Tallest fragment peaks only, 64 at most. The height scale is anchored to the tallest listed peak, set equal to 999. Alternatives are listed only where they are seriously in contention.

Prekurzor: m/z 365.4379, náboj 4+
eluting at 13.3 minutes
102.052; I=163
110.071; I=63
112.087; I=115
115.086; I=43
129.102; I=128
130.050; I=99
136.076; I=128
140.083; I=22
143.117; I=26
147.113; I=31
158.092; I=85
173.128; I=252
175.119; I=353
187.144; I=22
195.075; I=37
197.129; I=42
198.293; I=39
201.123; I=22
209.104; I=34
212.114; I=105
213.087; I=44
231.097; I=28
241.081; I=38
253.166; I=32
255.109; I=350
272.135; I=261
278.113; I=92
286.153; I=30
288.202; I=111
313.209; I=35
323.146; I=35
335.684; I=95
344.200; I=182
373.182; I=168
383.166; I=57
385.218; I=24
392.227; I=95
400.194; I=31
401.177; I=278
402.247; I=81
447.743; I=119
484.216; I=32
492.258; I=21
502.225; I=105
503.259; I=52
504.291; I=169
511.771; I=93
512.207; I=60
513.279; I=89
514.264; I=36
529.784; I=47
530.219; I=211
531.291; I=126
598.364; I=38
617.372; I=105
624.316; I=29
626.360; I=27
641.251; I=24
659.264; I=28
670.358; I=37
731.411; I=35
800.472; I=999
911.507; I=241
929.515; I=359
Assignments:
  175.119 y1 +R
  288.202 y2 +I
  402.247 y3 +N
  531.291 y4 +E
  344.200 y5++ +R
  800.472 y6 +L
  929.515 y7 +E
  529.784 y8++ +E
  272.135 b2 +DR
  401.177 b3 +E
  530.219 b4 +E
  659.264 b5 +E
  158.092 y1-NH3
  385.218 y3-NH3
  513.279 y4-H2O
  514.264 y4-NH3
  670.358 y5-NH3
  335.684 y5-NH3++
  392.227 y6-NH3++
  911.507 y7-H2O
  255.109 b2-NH3
  383.166 b3-H2O
  512.207 b4-H2O
  641.251 b5-H2O
  373.182 a3
  502.225 a4
  286.153 internal RE
  400.194 internal REN
  112.087 immonium R-NH3
Sequences that fit:
1. DREEELRENIR, probability 99%
Modified residues: none | Species: Sordaria macrospora | Residues the ladder does not order: D1-R2

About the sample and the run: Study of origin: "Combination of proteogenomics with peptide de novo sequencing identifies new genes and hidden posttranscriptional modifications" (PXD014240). The origin of the sample is Sordaria macrospora. Recorded for this sample: strain: R19027 (wild type); genotype: wild type; genome: PRJNA391581; material: mycelium; time: 7 days; medium: BMM liquid medium; method: trypsin digestion, pH 8. Protease for the digest: trypsin.